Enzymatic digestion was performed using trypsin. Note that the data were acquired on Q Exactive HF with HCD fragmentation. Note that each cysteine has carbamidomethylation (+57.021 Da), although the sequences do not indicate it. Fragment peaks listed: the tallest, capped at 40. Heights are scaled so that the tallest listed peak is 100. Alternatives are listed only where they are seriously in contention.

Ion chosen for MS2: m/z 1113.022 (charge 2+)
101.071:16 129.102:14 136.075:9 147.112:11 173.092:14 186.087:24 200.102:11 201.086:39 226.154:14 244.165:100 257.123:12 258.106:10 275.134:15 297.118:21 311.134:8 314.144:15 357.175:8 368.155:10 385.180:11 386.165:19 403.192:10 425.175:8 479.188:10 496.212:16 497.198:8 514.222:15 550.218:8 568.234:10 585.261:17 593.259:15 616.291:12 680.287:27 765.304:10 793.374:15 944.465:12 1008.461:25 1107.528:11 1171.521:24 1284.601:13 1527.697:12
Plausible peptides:
- AEGQQALDQLYSQLSSM(+15.99)DPK	99%
Mods: oxidation on M17
Elemental formula: C93H149N25O36S
Explained intensity: 86%
Backbone bonds with an ion: 14 of 19
Assigned peaks: Q immonium (101.071); y1-H2O+ (129.102); Y immonium (136.075); y1+ (147.112); a2+ (173.092); internal-GQ (186.087); internal-QA (200.102); b2+ (201.086); y2-H2O+ (226.154); y2+ (244.165); internal-QQ (257.123); b3+ (258.106); internal-GQQ (314.144); internal-LDQ (357.175); b4-H2O+ (368.155); internal-GQQA (385.180); b4+ (386.165); b5-H2O+ (496.212); b5-NH3+ (497.198); b5+ (514.222); b6-NH3+ (568.234); b6+ (585.261); y5+ (593.259); y6-CH4SO+ (616.291); y6+ (680.287); y7+ (793.374); y9-CH4SO+ (944.465); y9+ (1008.461); y10-CH4SO+ (1107.528); y10+ (1171.521); y11+ (1284.601); y13+ (1527.697)